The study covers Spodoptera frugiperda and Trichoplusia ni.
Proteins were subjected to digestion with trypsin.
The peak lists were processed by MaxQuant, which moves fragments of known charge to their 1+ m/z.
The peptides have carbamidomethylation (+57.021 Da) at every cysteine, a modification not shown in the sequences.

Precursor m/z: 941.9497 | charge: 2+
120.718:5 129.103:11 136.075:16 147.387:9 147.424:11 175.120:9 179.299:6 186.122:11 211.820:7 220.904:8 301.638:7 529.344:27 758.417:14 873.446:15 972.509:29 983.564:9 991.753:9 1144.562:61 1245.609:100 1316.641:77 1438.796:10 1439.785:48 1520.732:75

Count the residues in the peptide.
It has 18 residues.

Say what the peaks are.
- 175.120: y1 +R
- 529.344: y5
- 758.417: y7 +ND
- 873.446: y8 +D
- 972.509: y9 +V
- 1144.562: y11 +GD
- 1245.609: y12 +T
- 1316.641: y13 +A
- 1520.732: y15 +GF
- 136.075: immonium Y

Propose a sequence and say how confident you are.
1) AYQGFATGDVDNDALAVR (confidence 0.99)

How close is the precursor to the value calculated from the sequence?
The error is -0.5 ppm relative to the theoretical m/z of 941.9501.

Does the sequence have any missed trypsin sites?
Missed sites: 0.